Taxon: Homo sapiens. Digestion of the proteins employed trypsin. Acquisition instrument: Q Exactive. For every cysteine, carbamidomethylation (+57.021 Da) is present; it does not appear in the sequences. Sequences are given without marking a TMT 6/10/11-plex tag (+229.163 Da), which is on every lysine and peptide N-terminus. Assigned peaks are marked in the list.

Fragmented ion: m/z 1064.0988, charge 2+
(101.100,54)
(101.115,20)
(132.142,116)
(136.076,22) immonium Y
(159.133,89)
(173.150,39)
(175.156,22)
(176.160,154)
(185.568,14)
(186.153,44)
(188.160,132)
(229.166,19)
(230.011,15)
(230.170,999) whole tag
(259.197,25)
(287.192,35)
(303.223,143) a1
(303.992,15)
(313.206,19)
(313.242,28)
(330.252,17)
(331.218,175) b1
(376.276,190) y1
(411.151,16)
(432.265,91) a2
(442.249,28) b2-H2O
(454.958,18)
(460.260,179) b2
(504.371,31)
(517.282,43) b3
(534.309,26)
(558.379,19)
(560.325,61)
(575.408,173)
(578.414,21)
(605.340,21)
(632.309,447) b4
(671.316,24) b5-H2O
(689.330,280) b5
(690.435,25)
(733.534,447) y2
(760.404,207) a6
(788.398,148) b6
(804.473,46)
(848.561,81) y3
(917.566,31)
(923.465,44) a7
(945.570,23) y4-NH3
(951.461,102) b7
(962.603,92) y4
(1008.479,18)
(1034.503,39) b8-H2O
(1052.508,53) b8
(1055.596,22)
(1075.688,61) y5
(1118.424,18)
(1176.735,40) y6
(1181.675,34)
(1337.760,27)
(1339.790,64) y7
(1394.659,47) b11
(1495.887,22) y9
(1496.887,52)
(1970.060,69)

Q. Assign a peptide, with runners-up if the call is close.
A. TEGDGVYTLNDKK, 99%

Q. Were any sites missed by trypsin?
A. 1: after K12.

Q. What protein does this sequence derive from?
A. Haptoglobin (HP, P00738), residues 60 to 72; it is shared, with other genes numbering 1.

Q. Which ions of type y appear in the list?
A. y1, y2, y3, y4, y5, y6, y7 and y9.